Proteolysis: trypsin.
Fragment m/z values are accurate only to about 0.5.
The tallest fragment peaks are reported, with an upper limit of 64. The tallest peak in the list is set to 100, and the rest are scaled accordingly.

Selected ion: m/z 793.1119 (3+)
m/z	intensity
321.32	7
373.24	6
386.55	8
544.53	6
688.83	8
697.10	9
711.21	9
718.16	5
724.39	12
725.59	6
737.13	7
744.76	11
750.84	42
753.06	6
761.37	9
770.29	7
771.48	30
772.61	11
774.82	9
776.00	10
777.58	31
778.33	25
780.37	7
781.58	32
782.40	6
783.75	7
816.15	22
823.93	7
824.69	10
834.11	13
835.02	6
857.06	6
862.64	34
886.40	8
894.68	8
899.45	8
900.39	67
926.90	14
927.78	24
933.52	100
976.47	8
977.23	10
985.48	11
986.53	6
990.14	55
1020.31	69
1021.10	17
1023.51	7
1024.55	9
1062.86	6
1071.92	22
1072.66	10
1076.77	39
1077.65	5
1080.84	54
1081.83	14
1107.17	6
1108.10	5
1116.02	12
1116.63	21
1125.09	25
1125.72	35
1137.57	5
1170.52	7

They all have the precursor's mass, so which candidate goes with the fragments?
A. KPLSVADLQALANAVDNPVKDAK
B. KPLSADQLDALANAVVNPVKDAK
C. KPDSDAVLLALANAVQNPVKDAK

A, i.e. KPLSVADLQALANAVDNPVKDAK. Matched b and y ion counts: 18 for A, 9 for B and 9 for C.

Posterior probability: 99%
Peak identities: 771.48 is y7+, 886.40 is y8+, 985.48 is y9+, 1170.52 is y11+, 777.58 is y15++, 834.11 is y16++, 926.90 is y18++, 976.47 is y19++, 1020.31 is y20++, 1076.77 is y21++, 1125.09 is y22++, 750.84 is y22+++, 711.21 is b7+, 1023.51 is b10+, 697.10 is b14++, 1080.84 is b21++, 321.32 is b3-H2O+, 900.39 is b18-H2O++, 1107.17 is b22-H2O++, 1116.02 is b22++ or y22-H2O++, 772.61 is y7+ iso1, 986.53 is y9+ iso1